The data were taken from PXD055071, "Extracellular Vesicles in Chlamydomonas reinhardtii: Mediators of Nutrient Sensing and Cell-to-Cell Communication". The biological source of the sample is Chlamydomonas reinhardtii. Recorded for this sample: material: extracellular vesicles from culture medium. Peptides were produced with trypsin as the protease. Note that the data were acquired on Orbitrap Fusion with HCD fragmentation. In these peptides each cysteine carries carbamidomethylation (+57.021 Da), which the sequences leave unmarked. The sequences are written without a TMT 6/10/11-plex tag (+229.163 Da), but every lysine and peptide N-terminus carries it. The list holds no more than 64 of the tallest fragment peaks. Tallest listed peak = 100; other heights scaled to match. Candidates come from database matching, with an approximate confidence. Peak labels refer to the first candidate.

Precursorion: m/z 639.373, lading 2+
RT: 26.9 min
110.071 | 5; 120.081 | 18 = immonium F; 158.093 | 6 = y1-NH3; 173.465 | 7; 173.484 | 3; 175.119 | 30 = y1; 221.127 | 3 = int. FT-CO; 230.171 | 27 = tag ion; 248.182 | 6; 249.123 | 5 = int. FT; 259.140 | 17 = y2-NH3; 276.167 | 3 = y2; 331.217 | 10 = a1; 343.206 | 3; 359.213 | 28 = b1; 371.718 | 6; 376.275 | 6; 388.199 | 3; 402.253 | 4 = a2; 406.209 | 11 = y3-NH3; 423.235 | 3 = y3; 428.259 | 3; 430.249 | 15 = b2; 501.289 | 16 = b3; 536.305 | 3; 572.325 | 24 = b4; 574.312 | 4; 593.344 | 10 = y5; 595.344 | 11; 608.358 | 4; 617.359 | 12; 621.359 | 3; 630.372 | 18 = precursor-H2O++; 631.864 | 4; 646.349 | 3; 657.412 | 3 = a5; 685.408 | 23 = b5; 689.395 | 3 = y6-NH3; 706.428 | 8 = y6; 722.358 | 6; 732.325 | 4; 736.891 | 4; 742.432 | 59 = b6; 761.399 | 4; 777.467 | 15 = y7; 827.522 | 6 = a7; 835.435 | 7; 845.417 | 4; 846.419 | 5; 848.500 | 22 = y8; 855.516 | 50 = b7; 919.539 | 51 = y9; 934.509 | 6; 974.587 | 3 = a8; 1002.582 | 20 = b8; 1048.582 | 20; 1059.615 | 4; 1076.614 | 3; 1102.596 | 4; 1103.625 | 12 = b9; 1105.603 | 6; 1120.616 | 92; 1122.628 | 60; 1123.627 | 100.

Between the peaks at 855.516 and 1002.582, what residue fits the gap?
The gap equals 147.066 and corresponds to phenylalanine (F), which has a residue mass of 147.068.

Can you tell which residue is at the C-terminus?
Arginine [R].

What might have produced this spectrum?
{"EAAALGLFTR": 0.99}

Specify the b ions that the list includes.
b1, b2, b3, b4, b5, b6, b7, b8 and b9.

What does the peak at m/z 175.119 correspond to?
The identity of the m/z 175.119 peak is y1: the last residue (R), charge 1+.

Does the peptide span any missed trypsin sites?
The peptide contains none.

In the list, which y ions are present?
y1, y2, y3, y5, y6, y7, y8 and y9.